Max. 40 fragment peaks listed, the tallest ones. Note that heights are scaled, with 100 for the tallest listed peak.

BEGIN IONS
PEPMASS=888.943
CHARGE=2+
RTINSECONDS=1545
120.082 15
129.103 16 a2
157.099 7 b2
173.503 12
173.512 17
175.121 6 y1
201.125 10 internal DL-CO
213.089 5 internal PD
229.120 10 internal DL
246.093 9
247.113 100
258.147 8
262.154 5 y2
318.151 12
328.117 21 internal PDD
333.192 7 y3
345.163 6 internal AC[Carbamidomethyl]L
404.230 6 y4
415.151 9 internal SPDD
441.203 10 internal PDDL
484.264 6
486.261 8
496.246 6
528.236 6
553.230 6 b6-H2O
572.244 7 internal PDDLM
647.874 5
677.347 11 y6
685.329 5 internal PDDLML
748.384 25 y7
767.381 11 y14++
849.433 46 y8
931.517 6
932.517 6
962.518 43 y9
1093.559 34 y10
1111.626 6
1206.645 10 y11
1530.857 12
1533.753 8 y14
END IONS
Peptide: GVSPDDLMLTAC[Carbamidomethyl]LAASR
Posterior probability: 99%
Formula: C73H125N21O26S2; Share of listed intensity explained: 58%; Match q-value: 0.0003; Stretches of unproven order: G1-V2, P4-D6, C12-L13

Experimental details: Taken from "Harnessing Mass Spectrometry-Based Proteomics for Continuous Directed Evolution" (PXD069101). This one is from Saccharomyces cerevisiae. Sample conditions: method: nano C18 LC, Orbitrap Fusion DDA, label-free. Digestion: trypsin. Fragmentation method: HCD.